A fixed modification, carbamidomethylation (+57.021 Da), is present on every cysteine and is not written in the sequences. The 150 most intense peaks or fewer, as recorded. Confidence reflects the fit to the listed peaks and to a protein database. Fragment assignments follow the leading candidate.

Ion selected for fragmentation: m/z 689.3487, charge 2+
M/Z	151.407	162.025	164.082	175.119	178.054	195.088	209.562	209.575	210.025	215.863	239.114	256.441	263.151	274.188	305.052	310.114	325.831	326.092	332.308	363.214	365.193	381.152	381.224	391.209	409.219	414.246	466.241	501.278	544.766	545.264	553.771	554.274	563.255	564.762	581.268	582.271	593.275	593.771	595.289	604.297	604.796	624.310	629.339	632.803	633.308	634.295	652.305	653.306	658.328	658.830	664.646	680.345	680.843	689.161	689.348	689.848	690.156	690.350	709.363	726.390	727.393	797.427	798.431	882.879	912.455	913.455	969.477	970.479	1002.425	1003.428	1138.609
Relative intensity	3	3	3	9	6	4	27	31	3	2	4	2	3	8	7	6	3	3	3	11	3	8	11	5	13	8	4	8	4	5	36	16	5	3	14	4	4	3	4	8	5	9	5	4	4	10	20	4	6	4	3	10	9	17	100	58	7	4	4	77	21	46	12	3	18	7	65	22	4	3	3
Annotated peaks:
175.119,y1 +R
414.246,y4 +PAA
501.278,y5 +S
629.339,y7 +GA
726.390,y8 +P
797.427,y9 +A
912.455,y10 +D
969.477,y11 +G
553.771,y12²⁺ +H
604.297,y13²⁺ +T
632.803,y14²⁺ +G
409.219,b4
466.241,b5 +G
581.268,b6 +D
652.305,b7 +A
709.363,y8-NH3
544.766,y12-H2O²⁺
595.289,y13-H2O²⁺
391.209,b4-H2O
563.255,b6-H2O
634.295,b7-H2O
381.224,a4
624.310,a7
680.345,precursor-H2O²⁺
689.348,precursor²⁺
195.088,HG internal
239.114,TH internal
310.114,HGD internal
381.152,HGDA internal
545.264,y12-H2O²⁺ iso1
554.274,y12²⁺ iso1
582.271,b6 iso1
604.796,y13²⁺ iso1
633.308,y14²⁺ iso1
653.306,b7 iso1
680.843,precursor-H2O²⁺ iso1
689.848,precursor²⁺ iso1
690.350,precursor²⁺ iso2
727.393,y8 iso1
798.431,y9 iso1
913.455,y10 iso1
970.479,y11 iso1
Rank 1: LGTHGDAPGASPAAR [99%]
Formula: C57H92N20O20
Precursor mass error: +2.3 ppm
Explained intensity: 80%
From protein: Sortilin-related receptor (Sorl1, O88307)
Taxon: Mus musculus
Neutral mass: 1376.683 Da

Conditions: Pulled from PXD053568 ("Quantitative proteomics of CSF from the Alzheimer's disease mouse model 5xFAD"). organism=Mus musculus. Experimental condition: material: cerebrospinal fluid. Proteins were subjected to digestion with trypsin. Fragmentation was carried out by HCD, with Q Exactive HF as the instrument.